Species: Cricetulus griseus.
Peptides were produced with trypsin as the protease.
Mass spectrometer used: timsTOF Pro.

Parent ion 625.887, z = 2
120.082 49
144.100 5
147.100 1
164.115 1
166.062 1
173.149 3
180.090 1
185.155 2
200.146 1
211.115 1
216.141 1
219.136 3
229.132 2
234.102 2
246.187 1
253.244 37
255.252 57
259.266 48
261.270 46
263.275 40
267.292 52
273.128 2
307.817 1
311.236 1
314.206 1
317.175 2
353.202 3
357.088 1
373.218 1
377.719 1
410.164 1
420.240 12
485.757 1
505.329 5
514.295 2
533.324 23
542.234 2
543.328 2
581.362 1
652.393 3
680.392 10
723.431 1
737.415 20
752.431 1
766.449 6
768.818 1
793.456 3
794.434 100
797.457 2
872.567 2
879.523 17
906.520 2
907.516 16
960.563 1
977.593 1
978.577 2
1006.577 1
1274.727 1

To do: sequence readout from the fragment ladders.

The precursor's neutral mass is 1249.759 Da, given m/z 625.887 and charge 2+.

The b ladder begins at 1.007 (a proton) and is read from the N-terminus:
b1 420.240: +419.233 = D with the terminal +304.21
b2 533.324: +113.084 = L/I
b3 680.392: +147.068 = F
b4 737.415: +57.023 = G
b5 794.434: +57.019 = G
b6 907.516: +113.082 = L/I
b7 1006.577: +99.061 = V
Interval from the last b ion to the full peptide (MH+ less H2O): 226.18 = a gap consistent with L/I + L/I

The steps fix [TMTpro]-DLFGGLV<226.18>, where a mass stands for residues that they leave open. L is written for L/I.

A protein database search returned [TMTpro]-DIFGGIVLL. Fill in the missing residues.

LL accounts for the 226.18 gap (calc. 226.168).
Peptide mass: 1249.761 Da (calculated).

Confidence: good
Annotated peaks: 420.240 is b1; 533.324 is b2; 680.392 is b3; 737.415 is b4; 794.434 is b5; 907.516 is b6; 1006.577 is b7; 505.329 is a2; 652.393 is a3; 879.523 is a6; 120.082 is imm F